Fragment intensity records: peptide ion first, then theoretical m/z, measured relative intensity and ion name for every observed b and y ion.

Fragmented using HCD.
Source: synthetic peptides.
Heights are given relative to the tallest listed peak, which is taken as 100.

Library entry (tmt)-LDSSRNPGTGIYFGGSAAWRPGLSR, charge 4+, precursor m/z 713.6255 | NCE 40
m/z 175.119: 72 y1
m/z 262.151: 5 y2
m/z 265.158: 6 y5^2
m/z 343.209: 5 y6^2
m/z 343.254: 20 b1
m/z 394.727: 37 b5^2
m/z 432.257: 8 y4
m/z 436.248: 5 y7^2
m/z 451.748: 20 b6^2
m/z 458.281: 51 b2
m/z 471.767: 6 y8^2
m/z 507.286: 8 y9^2
m/z 529.309: 100 y5
m/z 545.313: 15 b3
m/z 550.802: 5 y10^2
m/z 579.312: 14 y11^2
m/z 599.313: 8 y17^3
m/z 607.823: 75 y12^2
m/z 632.345: 12 b4
m/z 664.362: 62 b11^2
m/z 681.357: 40 y13^2
m/z 685.410: 5 y6
m/z 745.894: 54 b12^2
m/z 762.889: 35 y14^2
m/z 775.064: 6 b20^3
m/z 798.740: 28 y23^3
m/z 819.431: 23 y15^2
m/z 837.083: 5 y24^3
m/z 847.942: 32 y16^2
m/z 876.449: 15 b15^2
m/z 893.128: 8 b24^3
m/z 898.466: 25 y17^2
m/z 902.489: 9 b6
m/z 919.965: 20 b16^2
m/z 926.976: 14 y18^2
m/z 955.484: 15 b17^2
m/z 975.503: 37 y19^2
m/z 991.003: 11 b18^2
m/z 1032.524: 12 y20^2
m/z 1197.607: 40 y23^2
m/z 1214.633: 11 b10

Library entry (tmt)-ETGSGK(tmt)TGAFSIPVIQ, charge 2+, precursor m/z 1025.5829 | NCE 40
m/z 147.076: 51 y1
m/z 260.160: 51 y2
m/z 359.213: 25 b1
m/z 456.282: 12 y4
m/z 460.260: 9 b2
m/z 517.282: 5 b3
m/z 588.835: 19 b8^2
m/z 604.314: 5 b4
m/z 624.353: 54 b9^2
m/z 661.335: 3 b5
m/z 697.888: 62 b10^2
m/z 741.404: 100 b11^2
m/z 797.946: 14 b12^2
m/z 846.472: 3 b13^2
m/z 896.006: 1 b14^2
m/z 1018.593: 6 b6
m/z 1119.641: 3 b7
m/z 1176.662: 5 b8
m/z 1247.700: 7 b9
m/z 1394.768: 8 b10
m/z 1481.800: 6 b11

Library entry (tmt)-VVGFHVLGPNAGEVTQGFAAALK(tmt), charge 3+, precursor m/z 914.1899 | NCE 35
m/z 329.239: 16 b1
m/z 376.276: 82 y1
m/z 385.232: 100 b5^2
m/z 428.307: 9 b2
m/z 434.766: 45 b6^2
m/z 485.328: 17 b3
m/z 489.360: 45 y2
m/z 491.308: 14 b7^2
m/z 519.819: 27 b8^2
m/z 560.397: 57 y3
m/z 625.366: 29 b10^2
m/z 631.434: 63 y4
m/z 632.397: 80 b4
m/z 660.885: 32 b11^2
m/z 689.396: 25 b12^2
m/z 702.471: 62 y5
m/z 753.917: 69 b13^2
m/z 769.456: 94 b5
m/z 803.451: 30 b14^2
m/z 849.540: 29 y6
m/z 853.975: 10 b15^2
m/z 868.524: 74 b6
m/z 880.481: 4 y16^2
m/z 906.561: 87 y7
m/z 918.004: 7 b16^2
m/z 946.515: 18 b17^2
m/z 981.608: 67 b7
m/z 1034.620: 30 y8
m/z 1038.630: 38 b8
m/z 1055.568: 7 b19^2
m/z 1135.682: 54 b9
m/z 1234.736: 18 y10
m/z 1249.725: 8 b10
m/z 1320.763: 8 b11
m/z 1363.778: 5 y11
m/z 1377.784: 4 b12
m/z 1420.800: 16 y12
m/z 1491.837: 6 y13
m/z 1506.827: 11 b13
m/z 1605.895: 8 b14
m/z 1702.932: 6 y15
m/z 1759.954: 5 y16

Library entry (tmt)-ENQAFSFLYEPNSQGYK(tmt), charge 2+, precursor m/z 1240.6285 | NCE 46
m/z 359.213: 68 b1
m/z 376.276: 45 y1
m/z 473.256: 60 b2
m/z 539.339: 13 y2
m/z 596.361: 28 y3
m/z 601.314: 100 b3
m/z 672.351: 67 b4
m/z 724.419: 6 y4
m/z 811.451: 8 y5
m/z 819.420: 38 b5
m/z 906.452: 32 b6
m/z 1022.547: 9 y7
m/z 1053.520: 11 b7
m/z 1166.604: 4 b8

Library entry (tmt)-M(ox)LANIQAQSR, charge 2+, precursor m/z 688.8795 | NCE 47
m/z 175.119: 100 y1
m/z 262.151: 22 y2
m/z 377.206: 26 b1
m/z 390.210: 15 y3
m/z 461.247: 28 y4
m/z 490.290: 15 b2
m/z 561.327: 9 b3
m/z 589.305: 19 y5
m/z 675.370: 28 b4
m/z 702.389: 15 y6
m/z 788.454: 4 b5
m/z 816.432: 16 y7
m/z 887.469: 36 y8
m/z 1000.553: 30 y9

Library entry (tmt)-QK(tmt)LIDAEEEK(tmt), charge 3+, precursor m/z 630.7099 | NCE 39
m/z 358.247: 28 b2^2
m/z 376.276: 30 y1
m/z 414.789: 45 b3^2
m/z 471.331: 26 b4^2
m/z 505.318: 18 y2
m/z 528.845: 100 b5^2
m/z 564.363: 11 b6^2
m/z 628.884: 18 b7^2
m/z 634.361: 22 y3
m/z 693.406: 13 b8^2
m/z 715.487: 5 b2
m/z 757.927: 8 b9^2
m/z 763.404: 9 y4
m/z 766.950: 13 y9^2
m/z 828.571: 4 b3
m/z 834.441: 36 y5
m/z 941.655: 2 b4
m/z 949.468: 18 y6
m/z 1056.682: 7 b5
m/z 1062.552: 5 y7
m/z 1175.636: 4 y8
m/z 1256.761: 3 b7
m/z 1385.804: 2 b8

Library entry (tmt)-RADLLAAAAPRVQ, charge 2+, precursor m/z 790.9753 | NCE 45
m/z 147.076: 55 y1
m/z 246.145: 33 y2
m/z 386.271: 51 b1
m/z 402.246: 6 y3
m/z 435.274: 96 b6^2
m/z 457.308: 24 b2
m/z 470.793: 100 b7^2
m/z 499.299: 36 y4
m/z 506.311: 44 b8^2
m/z 541.830: 11 b9^2
m/z 570.336: 9 y5
m/z 572.335: 90 b3
m/z 641.373: 11 y6
m/z 668.407: 81 b11^2
m/z 685.419: 16 b4
m/z 712.410: 11 y7
m/z 783.447: 18 y8
m/z 798.503: 21 b5
m/z 869.541: 28 b6
m/z 896.531: 18 y9
m/z 940.578: 33 b7
m/z 1009.615: 41 y10
m/z 1011.615: 31 b8
m/z 1082.652: 17 b9
m/z 1124.642: 10 y11
m/z 1195.679: 11 y12

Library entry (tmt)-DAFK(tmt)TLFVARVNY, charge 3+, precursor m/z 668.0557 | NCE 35
m/z 345.197: 40 b1
m/z 460.784: 40 b4^2
m/z 511.308: 40 b5^2
m/z 567.850: 80 b6^2
m/z 641.384: 100 b7^2
m/z 690.918: 40 b8^2
m/z 726.437: 40 b9^2
m/z 829.485: 60 y12^2
m/z 868.468: 40 y7

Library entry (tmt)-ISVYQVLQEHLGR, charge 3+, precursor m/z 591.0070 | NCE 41
m/z 175.119: 11 y1
m/z 232.140: 14 y2
m/z 241.645: 5 y4^2
m/z 343.254: 16 b1
m/z 345.224: 14 y3
m/z 426.738: 1 y7^2
m/z 430.286: 41 b2
m/z 482.283: 29 y4
m/z 529.355: 100 b3
m/z 611.326: 21 y5
m/z 692.418: 60 b4
m/z 739.385: 33 y6
m/z 820.477: 54 b5
m/z 852.469: 35 y7
m/z 919.545: 11 b6
m/z 951.537: 13 y8
m/z 1032.629: 2 b7
m/z 1079.596: 3 y9